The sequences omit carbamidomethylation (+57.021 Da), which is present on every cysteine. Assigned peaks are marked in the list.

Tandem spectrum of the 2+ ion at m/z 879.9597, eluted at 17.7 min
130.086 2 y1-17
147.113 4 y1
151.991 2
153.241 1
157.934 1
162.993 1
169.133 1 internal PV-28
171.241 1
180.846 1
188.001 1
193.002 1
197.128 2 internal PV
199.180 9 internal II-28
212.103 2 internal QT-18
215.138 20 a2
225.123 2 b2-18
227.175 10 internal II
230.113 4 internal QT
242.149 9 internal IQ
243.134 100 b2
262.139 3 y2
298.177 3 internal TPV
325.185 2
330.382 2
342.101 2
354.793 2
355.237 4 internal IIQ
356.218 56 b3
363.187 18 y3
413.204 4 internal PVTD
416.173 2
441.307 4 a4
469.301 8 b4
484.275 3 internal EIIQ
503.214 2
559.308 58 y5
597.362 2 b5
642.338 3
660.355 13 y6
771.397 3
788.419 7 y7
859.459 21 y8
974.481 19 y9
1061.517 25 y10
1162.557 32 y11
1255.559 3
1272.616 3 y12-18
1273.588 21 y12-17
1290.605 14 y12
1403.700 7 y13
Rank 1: IEIIQTSN[Deamidated]AQTPVTDK
Match confidence: 75%
Next best: IEILQTSN[Deamidated]AQTPVTDK (prob. 25%)
Mass alone cannot separate the I and L versions.

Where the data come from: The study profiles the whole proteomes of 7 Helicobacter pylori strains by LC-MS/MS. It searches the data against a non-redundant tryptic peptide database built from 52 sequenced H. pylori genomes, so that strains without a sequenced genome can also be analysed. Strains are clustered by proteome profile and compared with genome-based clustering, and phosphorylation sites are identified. The sample: organism: Helicobacter pylori. Proteins were digested with trypsin.